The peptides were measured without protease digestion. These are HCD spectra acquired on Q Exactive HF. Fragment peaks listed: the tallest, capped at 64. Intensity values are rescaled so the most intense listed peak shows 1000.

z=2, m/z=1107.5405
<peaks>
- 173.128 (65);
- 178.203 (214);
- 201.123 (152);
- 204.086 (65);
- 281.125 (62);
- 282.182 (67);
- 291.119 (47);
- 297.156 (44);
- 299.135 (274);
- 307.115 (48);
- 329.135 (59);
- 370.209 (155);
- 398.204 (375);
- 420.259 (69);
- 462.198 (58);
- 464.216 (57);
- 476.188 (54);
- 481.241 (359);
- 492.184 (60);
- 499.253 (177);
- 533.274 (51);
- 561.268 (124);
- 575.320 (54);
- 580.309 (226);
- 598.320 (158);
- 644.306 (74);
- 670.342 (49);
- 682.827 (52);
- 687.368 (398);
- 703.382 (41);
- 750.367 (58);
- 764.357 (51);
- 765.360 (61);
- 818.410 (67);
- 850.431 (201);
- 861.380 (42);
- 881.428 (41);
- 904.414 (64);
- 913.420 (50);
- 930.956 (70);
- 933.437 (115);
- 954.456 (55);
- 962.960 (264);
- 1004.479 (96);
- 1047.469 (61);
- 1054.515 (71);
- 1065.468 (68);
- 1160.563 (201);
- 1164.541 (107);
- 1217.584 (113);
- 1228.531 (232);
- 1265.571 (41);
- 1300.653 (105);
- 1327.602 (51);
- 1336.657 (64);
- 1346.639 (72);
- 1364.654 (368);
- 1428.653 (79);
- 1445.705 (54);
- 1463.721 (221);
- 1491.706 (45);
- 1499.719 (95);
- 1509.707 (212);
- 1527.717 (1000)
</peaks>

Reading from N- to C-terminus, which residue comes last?
A (alanine).

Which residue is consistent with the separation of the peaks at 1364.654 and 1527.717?
The difference is 163.063, which corresponds to tyrosine (Y), residue mass 163.063.

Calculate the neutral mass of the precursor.
Result 2213.066 Da; calc: (m/z − 1.00728) × 2.

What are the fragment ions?
- y7, 687.37
- y8, 850.43
- y10, 1054.52
- b2, 201.12
- b5, 575.32
- b7, 703.38
- b8, 818.41
- b9, 933.44
- b11, 1047.47
- b12, 1160.56
- b13, 1217.58
- b14, 1364.65
- b14^2, 682.83
- b15, 1527.72
- b15^2, 764.36
- b18^2, 913.42
- b19^2, 962.96
- y7-NH3, 670.34
- b3-H2O, 282.18
- b14-CH4SO, 1300.65
- b14-H2O, 1346.64
- b15-CH4SO, 1463.72
- b15-H2O, 1509.71
- b18-H2O^2, 904.41
- b19-NH3^2, 954.46
- b20-H2O^2, 1004.48
- a2, 173.13
- a14, 1336.66
- a15, 1499.72
- int. PSN-H2O, 281.13
- int. PSN, 299.14
- int. PSNV, 398.20
- int. YPSN, 462.20
- int. LGFY, 481.24
- int. PSNVT, 499.25
- int. PSNVTV, 598.32

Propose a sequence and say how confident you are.
VTVKM[+15.9949]GADDGGLGFYPSNVTVA 0.99

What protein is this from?
Plastocyanin (LOC112295042, A9RDX6), residues 70 to 91.

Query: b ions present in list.
b2, b5, b7, b8, b9, b11, b12, b13, b14, b15, b18 and b19.

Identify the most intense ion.
m/z 1527.717 is assigned as b15, that is, the first 15 residues (VTVKMGADDGGLGFY), charge 1+.

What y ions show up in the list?
y7, y8 and y10.